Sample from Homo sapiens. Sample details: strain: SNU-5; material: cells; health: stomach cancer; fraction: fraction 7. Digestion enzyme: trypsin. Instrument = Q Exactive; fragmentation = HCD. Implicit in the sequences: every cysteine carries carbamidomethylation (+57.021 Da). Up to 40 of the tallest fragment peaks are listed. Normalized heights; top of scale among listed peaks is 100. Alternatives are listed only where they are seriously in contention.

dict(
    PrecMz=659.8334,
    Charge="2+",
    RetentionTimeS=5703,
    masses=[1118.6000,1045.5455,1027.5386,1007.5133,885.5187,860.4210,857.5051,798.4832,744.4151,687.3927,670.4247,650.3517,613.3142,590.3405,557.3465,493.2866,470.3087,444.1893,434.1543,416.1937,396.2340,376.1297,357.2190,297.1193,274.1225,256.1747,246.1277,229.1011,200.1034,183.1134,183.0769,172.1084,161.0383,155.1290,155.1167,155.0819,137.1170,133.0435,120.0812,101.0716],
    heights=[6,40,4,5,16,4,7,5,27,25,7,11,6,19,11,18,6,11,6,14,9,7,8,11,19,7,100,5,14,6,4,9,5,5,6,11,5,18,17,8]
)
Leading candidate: CICSQLSLTTK[Label:13C(6)15N(2)]
Match probability: 0.99
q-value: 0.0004; Source protein: Secernin-1 (SCRN1, Q12765); Protein positions: 186-196; Taxon: Homo sapiens; Precursor neutral mass: 1317.652 Da
Peak assignments:
155.1290: y1
256.1747: y2
357.2190: y3
470.3087: y4
557.3465: y5
670.4247: y6
798.4832: y7
885.5187: y8
1045.5455: y9
274.1225: b2
434.1543: b3
137.1170: y1-H2O
1027.5386: y9-H2O
133.0435: a1
246.1277: a2
376.1297: internal CSQ
101.0716: immonium Q